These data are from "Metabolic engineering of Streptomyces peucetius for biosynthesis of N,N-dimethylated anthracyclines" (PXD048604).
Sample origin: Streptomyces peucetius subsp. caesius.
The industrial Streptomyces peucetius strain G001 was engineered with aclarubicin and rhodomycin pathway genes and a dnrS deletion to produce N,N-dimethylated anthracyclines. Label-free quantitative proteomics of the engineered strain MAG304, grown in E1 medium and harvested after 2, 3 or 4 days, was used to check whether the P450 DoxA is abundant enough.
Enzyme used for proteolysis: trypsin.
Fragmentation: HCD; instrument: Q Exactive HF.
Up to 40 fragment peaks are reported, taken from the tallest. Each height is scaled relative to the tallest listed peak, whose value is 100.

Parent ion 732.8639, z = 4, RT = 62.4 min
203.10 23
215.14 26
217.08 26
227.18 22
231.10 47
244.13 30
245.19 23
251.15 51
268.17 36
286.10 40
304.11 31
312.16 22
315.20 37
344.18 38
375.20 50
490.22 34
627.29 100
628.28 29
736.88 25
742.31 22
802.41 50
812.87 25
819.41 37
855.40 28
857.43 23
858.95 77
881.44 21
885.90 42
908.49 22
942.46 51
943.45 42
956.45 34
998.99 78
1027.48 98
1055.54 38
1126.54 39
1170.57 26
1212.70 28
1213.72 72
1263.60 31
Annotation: 375.20 y3 +AER | 627.29 y5 +HD | 742.31 y6 +D | 855.40 y7 +L | 956.45 y8 +T | 1027.48 y9 +A | 1126.54 y10 +V | 1263.60 y11 +H | 885.90 y15^2 | 942.46 y16^2 +L | 998.99 y17^2 +L | 1055.54 y18^2 +I | 1170.57 y20^2 +TE | 490.22 b5 | 812.87 y14-NH3^2 | 203.10 int. TE-CO | 215.14 int. TL | 217.08 int. TD | 227.18 int. IL | 231.10 int. TE | 286.10 int. STD-H2O | 304.11 int. STD | 344.18 int. TEI
Proposed peptides: {"VSSTDVTEILLEQSYHVATLDHDAER": 0.99}
Precursor error: +4.0 ppm
Matched intensity: 60%
Neutral mass: 2927.426 Da
Order taken from the database: V1-D5, T7-E8, E12-Y15, H22-D23, A24-R26